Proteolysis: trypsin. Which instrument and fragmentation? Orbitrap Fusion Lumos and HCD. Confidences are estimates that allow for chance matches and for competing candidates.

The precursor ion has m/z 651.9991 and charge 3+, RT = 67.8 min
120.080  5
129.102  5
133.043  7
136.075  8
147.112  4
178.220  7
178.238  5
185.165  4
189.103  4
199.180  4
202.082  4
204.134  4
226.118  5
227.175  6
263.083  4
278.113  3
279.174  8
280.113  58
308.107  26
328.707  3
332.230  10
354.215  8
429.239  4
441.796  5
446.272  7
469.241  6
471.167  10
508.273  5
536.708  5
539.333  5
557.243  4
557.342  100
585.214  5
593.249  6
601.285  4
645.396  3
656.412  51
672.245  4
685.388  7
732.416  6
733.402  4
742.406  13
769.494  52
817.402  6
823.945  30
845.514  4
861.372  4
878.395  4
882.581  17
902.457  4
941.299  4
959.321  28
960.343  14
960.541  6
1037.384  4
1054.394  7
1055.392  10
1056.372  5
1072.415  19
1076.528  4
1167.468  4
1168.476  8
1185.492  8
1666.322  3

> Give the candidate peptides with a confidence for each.
C[Carbamidomethyl]FYNSDGDLLIVPQKGK
Assignment confidence: 0.99

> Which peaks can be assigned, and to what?
120.08 F immonium; 129.10 y1-18; 133.04 a1; 136.08 Y immonium; 147.11 y1; 199.18 internal LL-28; 202.08 internal NS; 204.13 y2; 226.12 internal PQ; 227.18 internal LL; 278.11 internal YN; 279.17 y5^2; 280.11 a2; 308.11 b2; 328.71 y6^2; 332.23 y3; 354.22 internal PQK; 441.80 y8^2; 471.17 b3; 557.34 y5; 585.21 b4; 656.41 y6; 672.25 b5; 685.39 y13^2; 733.40 y14-18^2; 742.41 y14^2; 769.49 y7; 823.95 y15^2; 882.58 y8; 941.30 b8-18; 959.32 b8; 1054.39 b9-18; 1055.39 b9-17; 1072.42 b9; 1167.47 b10-18; 1168.48 b10-17; 1185.49 b10

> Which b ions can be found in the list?
b2, b3, b4, b5, b8, b9 and b10.